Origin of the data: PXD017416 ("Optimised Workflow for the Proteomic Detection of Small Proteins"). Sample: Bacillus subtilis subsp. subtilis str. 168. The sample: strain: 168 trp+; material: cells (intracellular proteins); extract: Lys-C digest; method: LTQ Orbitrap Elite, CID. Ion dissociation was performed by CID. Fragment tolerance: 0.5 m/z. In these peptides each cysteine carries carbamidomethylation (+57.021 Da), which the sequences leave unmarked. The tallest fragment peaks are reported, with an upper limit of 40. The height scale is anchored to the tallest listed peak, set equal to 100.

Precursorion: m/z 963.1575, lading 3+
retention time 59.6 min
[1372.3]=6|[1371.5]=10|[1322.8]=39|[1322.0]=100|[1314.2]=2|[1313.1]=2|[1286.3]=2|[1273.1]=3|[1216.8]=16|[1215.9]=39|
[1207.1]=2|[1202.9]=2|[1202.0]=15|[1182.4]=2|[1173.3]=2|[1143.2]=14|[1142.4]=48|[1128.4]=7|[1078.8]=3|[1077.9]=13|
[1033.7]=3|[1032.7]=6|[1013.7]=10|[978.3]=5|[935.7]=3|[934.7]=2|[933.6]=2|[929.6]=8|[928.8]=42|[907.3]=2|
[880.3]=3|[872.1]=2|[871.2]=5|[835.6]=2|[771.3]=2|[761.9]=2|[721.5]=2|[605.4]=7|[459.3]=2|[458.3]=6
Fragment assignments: y4 (458.3) | y4 13C (459.3) | y5 (605.4) | b12^2+ (721.5) | b15^2+ (871.2) | b16^2+ (928.8) | y8 (933.6) | b17^2+ (978.3) | b18^2+ (1013.7) | y9 (1032.7) | y9 13C (1033.7) | b19^2+ (1077.9) | b20^2+ (1142.4) | b21^2+ (1215.9) | b23^2+ (1322.0) | b24^2+ (1371.5)
Interpretation: ANVLESSRLWREVAEDVAQEFPDVK
How sure: very strong, 98%
Molecular formula: C127H199N35O42; Theoretical neutral mass: 2886.4512 Da; Mass error: -0.2 ppm; Bonds covered: 10 of 24; Observed mass: 2886.451 Da